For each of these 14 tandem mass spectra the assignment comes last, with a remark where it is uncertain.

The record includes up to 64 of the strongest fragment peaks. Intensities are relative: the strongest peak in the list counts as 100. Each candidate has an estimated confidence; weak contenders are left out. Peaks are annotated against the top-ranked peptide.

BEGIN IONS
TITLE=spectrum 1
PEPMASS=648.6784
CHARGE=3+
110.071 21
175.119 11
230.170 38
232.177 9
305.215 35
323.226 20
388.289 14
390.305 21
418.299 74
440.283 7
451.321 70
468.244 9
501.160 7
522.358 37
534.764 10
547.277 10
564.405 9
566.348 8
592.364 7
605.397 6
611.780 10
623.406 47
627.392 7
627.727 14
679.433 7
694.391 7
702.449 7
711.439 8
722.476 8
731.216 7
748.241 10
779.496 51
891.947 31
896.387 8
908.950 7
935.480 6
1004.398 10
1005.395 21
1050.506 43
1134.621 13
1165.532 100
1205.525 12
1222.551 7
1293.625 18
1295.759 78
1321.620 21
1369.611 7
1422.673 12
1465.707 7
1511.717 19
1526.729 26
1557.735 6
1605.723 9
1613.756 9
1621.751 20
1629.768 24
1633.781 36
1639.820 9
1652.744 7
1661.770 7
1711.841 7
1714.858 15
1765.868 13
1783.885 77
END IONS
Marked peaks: {"y1": 451.32, "y2": 522.36, "y3": 623.41, "y4": 722.48, "y5": 779.50, "y11": 1526.73, "b1": 418.30, "b5": 935.48, "b5++": 468.24, "b6": 1050.51, "b7": 1165.53, "b8": 1222.55, "b8++": 611.78, "b9": 1321.62, "b10": 1422.67, "y3-H2O": 605.40, "b8-NH3": 1205.53, "a1": 390.31, "a9": 1293.63, "PC[+45.9877]RDDD internal": 748.24, "intact tag": 305.22}
Putative IDs: {"[+304.2071]-LPC[+45.9877]RDDDGVTAK[+304.2071]": 0.90}

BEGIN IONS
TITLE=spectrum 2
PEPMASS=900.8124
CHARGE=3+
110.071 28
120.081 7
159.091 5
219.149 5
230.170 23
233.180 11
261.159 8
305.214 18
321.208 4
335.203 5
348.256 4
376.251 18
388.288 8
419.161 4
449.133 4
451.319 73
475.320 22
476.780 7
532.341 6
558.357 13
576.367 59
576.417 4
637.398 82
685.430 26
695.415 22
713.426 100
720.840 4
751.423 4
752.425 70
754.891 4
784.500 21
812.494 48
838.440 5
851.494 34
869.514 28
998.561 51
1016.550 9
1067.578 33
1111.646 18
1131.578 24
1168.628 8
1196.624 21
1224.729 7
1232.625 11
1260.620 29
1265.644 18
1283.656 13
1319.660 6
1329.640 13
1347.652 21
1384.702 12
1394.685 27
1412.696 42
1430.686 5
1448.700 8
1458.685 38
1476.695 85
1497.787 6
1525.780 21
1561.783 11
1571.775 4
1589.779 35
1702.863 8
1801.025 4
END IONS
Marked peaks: {"y1": 451.32, "y2": 637.40, "y3": 752.43, "y4": 851.49, "y5": 998.56, "y6": 1111.65, "y7": 1224.73, "b1": 376.25, "b2": 475.32, "b3": 576.37, "b4": 713.43, "b5": 812.49, "b6": 869.51, "b7": 1016.55, "b8": 1131.58, "b9": 1260.62, "b10": 1347.65, "b11": 1476.70, "b12": 1589.78, "b13": 1702.86, "b3-H2O": 558.36, "b4-H2O": 695.42, "b8-CH4SO": 1067.58, "b9-CH4SO": 1196.62, "b10-CH4SO": 1283.66, "b10-H2O": 1329.64, "b11-CH4SO": 1412.70, "b11-H2O": 1458.69, "b12-CH4SO": 1525.78, "b12-H2O": 1571.78, "a1": 348.26, "a4": 685.43, "a5": 784.50, "a9": 1232.63, "a10": 1319.66, "a11": 1448.70, "a12": 1561.78, "IF internal": 261.16, "VGM[Oxidation]D internal": 419.16, "GM[Oxidation]DE internal": 449.13, "imm. H": 110.07, "imm. F": 120.08, "imm. W": 159.09, "intact tag": 305.21}
Putative IDs: {"[TMTpro]-AVTHVGM[Oxidation]DESEIIFVDWK[TMTpro]": 0.99}
Elemental formula: C110[13C]14H192N24[15N]4O36S

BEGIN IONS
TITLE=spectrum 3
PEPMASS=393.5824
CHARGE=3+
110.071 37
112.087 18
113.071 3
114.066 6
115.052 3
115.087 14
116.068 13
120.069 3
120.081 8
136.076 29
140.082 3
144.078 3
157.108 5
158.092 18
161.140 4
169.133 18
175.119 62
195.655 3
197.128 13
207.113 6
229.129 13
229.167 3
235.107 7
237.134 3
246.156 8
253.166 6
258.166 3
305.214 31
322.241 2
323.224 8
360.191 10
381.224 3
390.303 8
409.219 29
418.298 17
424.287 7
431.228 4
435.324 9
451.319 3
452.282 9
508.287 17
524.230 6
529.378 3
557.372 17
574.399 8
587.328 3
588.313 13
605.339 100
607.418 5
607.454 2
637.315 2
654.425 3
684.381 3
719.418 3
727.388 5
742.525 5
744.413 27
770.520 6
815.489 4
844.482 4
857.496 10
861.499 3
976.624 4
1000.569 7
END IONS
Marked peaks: {"y1": 175.12, "y2": 246.16, "y3": 409.22, "y4": 508.29, "y5": 605.34, "y6++": 381.22, "b1": 418.30, "b2": 574.40, "b4": 770.52, "y1-H2O": 157.11, "y1-NH3": 158.09, "y2-NH3": 229.13, "y5-NH3": 588.31, "y6-NH3": 744.41, "b2-NH3": 557.37, "b3-NH3": 654.43, "a1": 390.30, "a4": 742.53, "PV-CO internal": 169.13, "PV internal": 197.13, "YA-CO internal": 207.11, "YA internal": 235.11, "PVY internal": 360.19, "PVYA internal": 431.23, "imm. R-NH3": 112.09, "imm. Y": 136.08, "intact tag": 305.21}
Putative IDs: {"[TMTpro]-LRPVYAR": 0.99}
Elemental formula: C48[13C]7H92N14[15N]2O12

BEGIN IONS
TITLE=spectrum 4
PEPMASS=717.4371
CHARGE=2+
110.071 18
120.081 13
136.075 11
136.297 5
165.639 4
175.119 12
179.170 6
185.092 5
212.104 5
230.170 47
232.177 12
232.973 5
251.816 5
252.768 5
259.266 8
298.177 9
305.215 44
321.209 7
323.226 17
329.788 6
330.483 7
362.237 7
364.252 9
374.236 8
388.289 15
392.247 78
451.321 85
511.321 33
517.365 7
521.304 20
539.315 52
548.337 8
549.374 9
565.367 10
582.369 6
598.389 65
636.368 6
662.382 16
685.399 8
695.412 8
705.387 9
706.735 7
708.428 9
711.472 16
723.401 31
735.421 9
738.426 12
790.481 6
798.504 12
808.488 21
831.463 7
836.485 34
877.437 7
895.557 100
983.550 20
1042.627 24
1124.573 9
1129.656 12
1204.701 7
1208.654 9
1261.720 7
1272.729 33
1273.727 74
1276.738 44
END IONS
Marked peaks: {"y1": 451.32, "y2": 598.39, "y3": 711.47, "y4": 798.50, "y5": 895.56, "y6": 1042.63, "b1": 392.25, "b2": 539.32, "b3": 636.37, "b4": 723.40, "b5": 836.49, "b6": 983.55, "b2-H2O": 521.30, "b4-H2O": 705.39, "a1": 364.25, "a2": 511.32, "a5": 808.49, "p-H2O++": 708.43, "PS internal": 185.09, "PSI internal": 298.18, "imm. F": 120.08, "intact tag": 305.22}
Putative IDs: {"[TMTpro]-SFPSIFK[TMTpro]": 0.80, "[TMTpro]-SFPSLFK[TMTpro]": 0.15}

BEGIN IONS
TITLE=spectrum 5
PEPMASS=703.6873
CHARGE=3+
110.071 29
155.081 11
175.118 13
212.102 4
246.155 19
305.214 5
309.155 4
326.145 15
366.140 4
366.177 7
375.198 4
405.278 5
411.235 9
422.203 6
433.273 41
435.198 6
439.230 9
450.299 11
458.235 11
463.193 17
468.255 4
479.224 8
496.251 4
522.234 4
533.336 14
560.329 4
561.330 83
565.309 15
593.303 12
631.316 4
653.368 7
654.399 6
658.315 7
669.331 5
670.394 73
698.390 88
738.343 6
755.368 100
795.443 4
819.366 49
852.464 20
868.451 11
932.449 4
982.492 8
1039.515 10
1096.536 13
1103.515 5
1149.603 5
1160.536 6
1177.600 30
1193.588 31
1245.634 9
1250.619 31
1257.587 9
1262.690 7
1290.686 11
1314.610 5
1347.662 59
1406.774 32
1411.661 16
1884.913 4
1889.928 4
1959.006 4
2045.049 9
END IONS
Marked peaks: {"y1": 175.12, "y2": 246.16, "y3": 375.20, "y4": 522.23, "y5++": 326.15, "y7": 819.37, "y8": 932.45, "y10": 1103.52, "y11": 1160.54, "y12": 1257.59, "y13": 1314.61, "y14": 1411.66, "b1": 433.27, "b2": 561.33, "b3": 698.39, "b4": 795.44, "b5": 852.46, "b9": 1177.60, "b10": 1290.69, "y4-CH4SO": 458.24, "y6-CH4SO": 658.32, "y7-CH4SO": 755.37, "y8-CH4SO": 868.45, "y9-CH4SO": 982.49, "y10-CH4SO": 1039.52, "y11-CH4SO": 1096.54, "y12-CH4SO": 1193.59, "y13-CH4SO": 1250.62, "y14-CH4SO": 1347.66, "a1": 405.28, "a2": 533.34, "a3": 670.39, "a9": 1149.60, "a10": 1262.69, "PG internal": 155.08, "GPG internal": 212.10, "PGPG internal": 309.16, "PGPGG internal": 366.18, "PGGNI internal": 439.23, "imm. H": 110.07, "intact tag": 305.21}
Putative IDs: {"[TMTpro]-QQHPGPGGNIPAEM[Oxidation]EAR": 0.99}
Elemental formula: C82[13C]7H142N26[15N]2O29S

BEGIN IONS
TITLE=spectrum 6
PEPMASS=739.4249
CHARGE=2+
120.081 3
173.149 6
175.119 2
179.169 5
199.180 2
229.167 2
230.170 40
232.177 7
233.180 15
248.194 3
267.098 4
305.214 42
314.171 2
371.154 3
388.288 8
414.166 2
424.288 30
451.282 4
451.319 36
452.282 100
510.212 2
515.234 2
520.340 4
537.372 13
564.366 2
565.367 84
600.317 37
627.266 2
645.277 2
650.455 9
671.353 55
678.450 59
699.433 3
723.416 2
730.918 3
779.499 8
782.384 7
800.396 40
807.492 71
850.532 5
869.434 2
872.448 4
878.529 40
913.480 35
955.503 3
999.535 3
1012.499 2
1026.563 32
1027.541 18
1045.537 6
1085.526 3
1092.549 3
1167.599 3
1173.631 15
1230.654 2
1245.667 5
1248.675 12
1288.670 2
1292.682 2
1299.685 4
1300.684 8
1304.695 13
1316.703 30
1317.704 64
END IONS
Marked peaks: {"y1": 451.32, "y2": 600.32, "y3": 671.35, "y4": 800.40, "y5": 913.48, "y6": 1026.56, "b1": 452.28, "b2": 565.37, "b3": 678.45, "b4": 807.49, "b5": 878.53, "y4-H2O": 782.38, "a1": 424.29, "a2": 537.37, "a3": 650.46, "a4": 779.50, "a5": 850.53, "LEA internal": 314.17, "imm. F": 120.08, "intact tag": 305.21}
Putative IDs: {"[+304.2071]-FLLEAC[+45.9877]K[+304.2071]": 0.85}

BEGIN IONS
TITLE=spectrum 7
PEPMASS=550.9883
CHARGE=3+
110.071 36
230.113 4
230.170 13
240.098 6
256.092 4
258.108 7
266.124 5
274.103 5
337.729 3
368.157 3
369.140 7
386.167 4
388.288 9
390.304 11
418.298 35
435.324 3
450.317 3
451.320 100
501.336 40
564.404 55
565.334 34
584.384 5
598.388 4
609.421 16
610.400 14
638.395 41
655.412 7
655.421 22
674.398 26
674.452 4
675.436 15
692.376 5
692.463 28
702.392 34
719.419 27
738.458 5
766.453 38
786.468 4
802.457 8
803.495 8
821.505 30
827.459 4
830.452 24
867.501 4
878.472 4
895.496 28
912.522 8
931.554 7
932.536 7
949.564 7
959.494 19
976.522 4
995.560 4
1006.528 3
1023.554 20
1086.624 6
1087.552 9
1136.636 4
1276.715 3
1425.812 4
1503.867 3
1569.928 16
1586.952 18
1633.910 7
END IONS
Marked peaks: {"y1": 451.32, "y2": 564.40, "y3": 692.46, "y4": 821.51, "y5": 949.56, "y6": 1086.62, "b1": 418.30, "b2": 565.33, "b3": 702.39, "b4": 830.45, "b5": 959.49, "b6": 1087.55, "y3-H2O": 674.45, "y3-NH3": 675.44, "y4-H2O": 803.50, "y5-H2O": 931.55, "y5-NH3": 932.54, "b2-CH4SO": 501.34, "b3-CH4SO": 638.40, "b4-CH4SO": 766.45, "b5-CH4SO": 895.50, "b6-CH4SO": 1023.55, "b7-CH4SO": 1136.64, "a1": 390.30, "a3": 674.40, "a4": 802.46, "QE-CO internal": 230.11, "QE-H2O internal": 240.10, "QE internal": 258.11, "HQ internal": 266.12, "QEQ-H2O internal": 368.16, "QEQ internal": 386.17, "imm. H": 110.07}
Putative IDs: {"[TMTpro]-LM[Oxidation]HQEQLK[TMTpro]": 0.99}
Elemental formula: C60[13C]14H125N15[15N]4O20S

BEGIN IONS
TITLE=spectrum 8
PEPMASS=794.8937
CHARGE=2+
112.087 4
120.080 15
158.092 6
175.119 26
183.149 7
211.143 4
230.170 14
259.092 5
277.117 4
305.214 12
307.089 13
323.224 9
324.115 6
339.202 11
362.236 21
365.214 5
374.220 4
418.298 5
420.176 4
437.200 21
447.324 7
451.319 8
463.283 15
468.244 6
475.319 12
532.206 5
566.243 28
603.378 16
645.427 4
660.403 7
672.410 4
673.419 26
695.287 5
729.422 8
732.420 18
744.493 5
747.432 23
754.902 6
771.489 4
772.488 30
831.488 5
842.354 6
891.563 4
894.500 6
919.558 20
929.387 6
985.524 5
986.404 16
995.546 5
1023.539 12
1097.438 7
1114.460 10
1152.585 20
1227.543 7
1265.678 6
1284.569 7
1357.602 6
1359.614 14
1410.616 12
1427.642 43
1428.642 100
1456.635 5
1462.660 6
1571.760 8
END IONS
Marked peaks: {"y1": 175.12, "y2": 324.12, "y3": 437.20, "y4": 566.24, "y5": 695.29, "y6": 842.35, "y7": 929.39, "y8": 986.40, "y9": 1114.46, "y10": 1227.54, "b1": 362.24, "b2": 475.32, "b3": 603.38, "b4": 660.40, "b5": 747.43, "b6": 894.50, "b7": 1023.54, "b8": 1152.59, "b9": 1265.68, "y1-NH3": 158.09, "y2-NH3": 307.09, "y3-NH3": 420.18, "y9-NH3": 1097.44, "b5-H2O": 729.42, "a2": 447.32, "a7": 995.55, "EE internal": 259.09, "FE internal": 277.12, "imm. R-NH3": 112.09, "imm. F": 120.08, "intact tag": 305.21}
Putative IDs: {"[+304.2071]-GLQGSFEELC[+45.9877]R": 0.90}

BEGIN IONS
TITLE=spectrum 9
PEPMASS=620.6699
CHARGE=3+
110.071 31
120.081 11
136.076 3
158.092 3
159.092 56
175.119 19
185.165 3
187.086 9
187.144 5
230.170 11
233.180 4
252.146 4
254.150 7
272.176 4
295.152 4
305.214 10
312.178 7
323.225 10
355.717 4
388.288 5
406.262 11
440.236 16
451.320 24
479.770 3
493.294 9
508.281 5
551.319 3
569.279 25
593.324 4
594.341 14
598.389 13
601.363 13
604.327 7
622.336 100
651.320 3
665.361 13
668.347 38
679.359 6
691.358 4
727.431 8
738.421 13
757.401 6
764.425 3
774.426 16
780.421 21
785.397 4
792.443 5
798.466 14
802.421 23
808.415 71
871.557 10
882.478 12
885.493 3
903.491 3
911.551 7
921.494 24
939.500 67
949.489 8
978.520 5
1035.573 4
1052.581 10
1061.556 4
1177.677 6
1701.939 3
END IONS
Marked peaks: {"y1": 175.12, "y2": 312.18, "y3": 440.24, "y4": 569.28, "y5": 668.35, "y7": 882.48, "y8": 939.50, "y9": 1052.58, "b1": 406.26, "b2": 493.29, "b3": 622.34, "b4": 808.42, "b5": 921.49, "b6": 978.52, "y1-NH3": 158.09, "y2-NH3": 295.15, "y5-NH3": 651.32, "b3-H2O": 604.33, "b5-H2O": 903.49, "b7-H2O": 1061.56, "a3": 594.34, "a4": 780.42, "imm. H": 110.07, "imm. W": 159.09, "intact tag": 305.21}
Putative IDs: {"[TMTpro]-TSEWIGTIVEQHR": 0.50, "[TMTpro]-TSEWIGTLVEQHR": 0.50}

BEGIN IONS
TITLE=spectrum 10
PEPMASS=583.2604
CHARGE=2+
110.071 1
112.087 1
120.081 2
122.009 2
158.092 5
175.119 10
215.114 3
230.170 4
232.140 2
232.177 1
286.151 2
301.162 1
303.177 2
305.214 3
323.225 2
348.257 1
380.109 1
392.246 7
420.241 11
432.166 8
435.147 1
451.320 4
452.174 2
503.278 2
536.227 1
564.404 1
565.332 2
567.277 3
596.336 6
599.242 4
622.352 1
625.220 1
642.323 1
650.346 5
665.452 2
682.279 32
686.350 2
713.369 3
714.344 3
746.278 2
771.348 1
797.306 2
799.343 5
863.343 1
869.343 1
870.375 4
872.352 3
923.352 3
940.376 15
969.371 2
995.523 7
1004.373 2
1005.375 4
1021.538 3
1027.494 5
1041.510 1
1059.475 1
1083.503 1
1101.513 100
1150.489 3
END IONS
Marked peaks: {"y1": 175.12, "y2": 232.14, "y3": 303.18, "y4": 452.17, "y5": 599.24, "y6": 746.28, "b1": 420.24, "b2": 567.28, "b3": 714.34, "b4": 863.34, "y1-NH3": 158.09, "y2-NH3": 215.11, "y3-NH3": 286.15, "y4-NH3": 435.15, "y6-CH4SO": 682.28, "b2-CH4SO": 503.28, "b3-CH4SO": 650.35, "b4-CH4SO": 799.34, "b5-CH4SO": 870.38, "a1": 392.25, "a3": 686.35, "imm. R-NH3": 112.09, "imm. F": 120.08, "intact tag": 305.21}
Putative IDs: {"[+304.2071]-DM[+15.9949]FC[+45.9877]AGR": 0.90}

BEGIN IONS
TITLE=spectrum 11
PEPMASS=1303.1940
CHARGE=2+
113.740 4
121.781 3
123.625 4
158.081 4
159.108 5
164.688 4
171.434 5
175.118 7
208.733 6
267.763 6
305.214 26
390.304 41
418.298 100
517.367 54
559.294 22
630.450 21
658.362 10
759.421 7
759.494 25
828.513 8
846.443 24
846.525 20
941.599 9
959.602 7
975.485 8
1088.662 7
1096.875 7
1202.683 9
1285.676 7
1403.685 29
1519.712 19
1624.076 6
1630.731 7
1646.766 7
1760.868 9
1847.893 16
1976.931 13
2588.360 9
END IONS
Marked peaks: {"y1": 175.12, "y6": 559.29, "y7": 658.36, "y9": 846.44, "y10": 975.49, "y14": 1403.69, "y16": 1646.77, "b1": 418.30, "b2": 517.37, "b3": 630.45, "b4": 759.49, "b5": 846.53, "b6": 959.60, "b8": 1202.68, "b5-H2O": 828.51, "b6-H2O": 941.60, "a1": 390.30, "intact tag": 305.21}
Putative IDs: {"[TMTpro]-IVLESLQDTQAQESTVGGGVNR": 0.99}
Elemental formula: C103[13C]7H186N30[15N]2O40

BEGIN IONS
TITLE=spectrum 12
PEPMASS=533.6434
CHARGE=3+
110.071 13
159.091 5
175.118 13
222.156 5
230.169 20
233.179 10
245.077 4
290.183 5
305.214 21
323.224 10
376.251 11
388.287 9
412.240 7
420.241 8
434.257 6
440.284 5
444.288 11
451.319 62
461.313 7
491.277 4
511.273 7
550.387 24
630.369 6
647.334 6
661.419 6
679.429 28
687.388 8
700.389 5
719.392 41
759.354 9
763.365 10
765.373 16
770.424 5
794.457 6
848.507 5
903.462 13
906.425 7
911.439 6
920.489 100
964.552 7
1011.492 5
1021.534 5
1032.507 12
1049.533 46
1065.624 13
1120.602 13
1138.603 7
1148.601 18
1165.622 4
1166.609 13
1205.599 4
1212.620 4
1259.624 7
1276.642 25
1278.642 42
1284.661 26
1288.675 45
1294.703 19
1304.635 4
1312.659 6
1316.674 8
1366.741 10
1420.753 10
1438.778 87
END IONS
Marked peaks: {"y1": 451.32, "y2": 550.39, "y3": 679.43, "y4": 794.46, "y7": 1138.60, "b1": 461.31, "b5": 920.49, "b6": 1049.53, "b7": 1148.60, "y3-H2O": 661.42, "y7-H2O": 1120.60, "b2-NH3": 630.37, "b3-NH3": 687.39, "b5-NH3": 903.46, "b6-NH3": 1032.51, "a6": 1021.53, "imm. W": 159.09, "intact tag": 305.21}
Putative IDs: {"[TMTpro]-RWGTDEVK[TMTpro]": 0.99}
Elemental formula: C59[13C]14H117N15[15N]4O20

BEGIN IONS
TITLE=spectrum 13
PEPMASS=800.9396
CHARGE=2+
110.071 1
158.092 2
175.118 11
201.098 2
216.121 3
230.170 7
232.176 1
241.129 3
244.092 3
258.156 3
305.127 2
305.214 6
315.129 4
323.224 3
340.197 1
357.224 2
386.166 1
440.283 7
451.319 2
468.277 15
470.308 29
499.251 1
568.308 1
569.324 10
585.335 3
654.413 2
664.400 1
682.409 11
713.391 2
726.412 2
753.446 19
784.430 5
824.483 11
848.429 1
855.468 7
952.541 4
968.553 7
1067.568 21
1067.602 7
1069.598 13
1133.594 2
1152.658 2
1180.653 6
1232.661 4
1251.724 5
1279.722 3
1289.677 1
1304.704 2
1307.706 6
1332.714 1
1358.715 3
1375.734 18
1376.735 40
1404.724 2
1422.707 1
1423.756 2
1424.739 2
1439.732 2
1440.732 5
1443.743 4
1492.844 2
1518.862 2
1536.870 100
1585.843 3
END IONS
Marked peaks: {"y1": 175.12, "y7": 848.43, "y10": 1133.59, "b1": 468.28, "b2": 569.32, "b3": 682.41, "b4": 753.45, "b5": 824.48, "b6": 952.54, "b7": 1067.57, "b8": 1180.65, "b9": 1279.72, "y1-NH3": 158.09, "y2-CH4SO": 258.16, "y2-NH3": 305.13, "y3-CH4SO": 357.22, "y4-CH4SO": 470.31, "y5-CH4SO": 585.34, "y6-CH4SO": 713.39, "y7-CH4SO": 784.43, "y8-CH4SO": 855.47, "y9-CH4SO": 968.55, "y10-CH4SO": 1069.60, "b3-H2O": 664.40, "a1": 440.28, "a3": 654.41, "a8": 1152.66, "a9": 1251.72, "AQD internal": 315.13, "AAQD internal": 386.17, "intact tag": 305.21}
Putative IDs: {"[TMTpro]-YTLAAQDLVM[Oxidation]R": 0.99}
Elemental formula: C64[13C]7H118N16[15N]2O21S

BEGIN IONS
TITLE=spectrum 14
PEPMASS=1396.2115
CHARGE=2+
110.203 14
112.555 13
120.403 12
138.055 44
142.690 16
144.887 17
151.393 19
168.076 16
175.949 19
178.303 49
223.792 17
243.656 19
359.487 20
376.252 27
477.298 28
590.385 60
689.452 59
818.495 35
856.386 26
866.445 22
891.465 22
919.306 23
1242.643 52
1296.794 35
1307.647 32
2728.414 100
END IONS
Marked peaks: {"y8": 866.45, "b1": 376.25, "b2": 477.30, "b3": 590.39, "b4": 689.45, "b5": 818.50, "y14-CH4SO": 1242.64}
Putative IDs: {"[TMTpro]-ATLVESSTSGFTPSGAGASVSM[Oxidation]IASR": 0.60}

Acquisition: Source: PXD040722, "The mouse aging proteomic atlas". Organism of origin: Mus musculus. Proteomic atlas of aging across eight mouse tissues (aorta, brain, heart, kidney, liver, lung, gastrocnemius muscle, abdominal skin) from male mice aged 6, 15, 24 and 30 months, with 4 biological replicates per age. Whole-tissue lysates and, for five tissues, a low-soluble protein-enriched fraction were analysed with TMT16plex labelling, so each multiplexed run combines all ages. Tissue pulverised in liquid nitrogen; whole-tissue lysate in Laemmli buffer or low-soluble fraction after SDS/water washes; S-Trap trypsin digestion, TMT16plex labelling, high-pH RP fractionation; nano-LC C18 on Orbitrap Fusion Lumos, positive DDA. The proteins underwent trypsin digestion. Note that the instrument was Orbitrap Fusion Lumos.